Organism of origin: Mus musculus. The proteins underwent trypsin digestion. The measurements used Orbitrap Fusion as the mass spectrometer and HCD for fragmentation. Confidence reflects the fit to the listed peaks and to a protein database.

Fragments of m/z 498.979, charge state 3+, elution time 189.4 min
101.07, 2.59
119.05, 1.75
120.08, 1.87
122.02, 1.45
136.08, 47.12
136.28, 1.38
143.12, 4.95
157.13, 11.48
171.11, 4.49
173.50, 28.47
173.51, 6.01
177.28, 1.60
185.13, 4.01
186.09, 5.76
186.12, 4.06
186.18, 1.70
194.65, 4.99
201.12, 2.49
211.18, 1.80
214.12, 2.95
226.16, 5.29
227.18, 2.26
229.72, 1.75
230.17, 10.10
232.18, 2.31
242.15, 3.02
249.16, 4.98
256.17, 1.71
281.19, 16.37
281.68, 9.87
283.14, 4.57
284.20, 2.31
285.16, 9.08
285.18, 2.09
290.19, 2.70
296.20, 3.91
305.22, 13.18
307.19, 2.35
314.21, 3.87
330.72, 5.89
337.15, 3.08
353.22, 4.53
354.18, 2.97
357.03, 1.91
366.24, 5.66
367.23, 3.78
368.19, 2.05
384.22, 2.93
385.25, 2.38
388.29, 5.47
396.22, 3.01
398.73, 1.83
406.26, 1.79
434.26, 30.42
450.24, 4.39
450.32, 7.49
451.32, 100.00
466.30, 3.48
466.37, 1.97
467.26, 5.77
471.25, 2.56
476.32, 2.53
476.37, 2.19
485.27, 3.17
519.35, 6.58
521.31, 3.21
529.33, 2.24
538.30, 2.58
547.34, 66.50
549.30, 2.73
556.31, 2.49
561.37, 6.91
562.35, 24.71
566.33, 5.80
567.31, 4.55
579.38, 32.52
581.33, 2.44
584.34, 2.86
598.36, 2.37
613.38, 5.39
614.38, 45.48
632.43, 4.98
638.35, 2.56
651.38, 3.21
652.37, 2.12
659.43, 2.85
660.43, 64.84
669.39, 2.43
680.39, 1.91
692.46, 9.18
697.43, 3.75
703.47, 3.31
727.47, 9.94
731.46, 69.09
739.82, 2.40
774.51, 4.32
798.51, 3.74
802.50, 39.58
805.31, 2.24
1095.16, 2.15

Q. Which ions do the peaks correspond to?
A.
136.08 → immonium Y
143.12 → a2
171.11 → b2
226.16 → y1(2+)
285.16 → b3
296.20 → int. SLL-H2O
305.22 → whole tag
314.21 → int. SLL
384.22 → b4
385.25 → int. SLLA
451.32 → y1
471.25 → b5
566.33 → b6-H2O
567.31 → b6-NH3
584.34 → b6
614.38 → y2
680.39 → b7-NH3
697.43 → b7
727.47 → y3
798.51 → y4

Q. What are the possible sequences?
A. {"VANVSLLALYK[TMTpro]": 0.99}

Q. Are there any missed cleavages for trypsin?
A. Zero.

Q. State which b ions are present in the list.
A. b2, b3, b4, b5, b6 and b7.

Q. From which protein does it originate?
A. Small ribosomal subunit protein uS12 (Rps23, P62267), residues 125 to 135.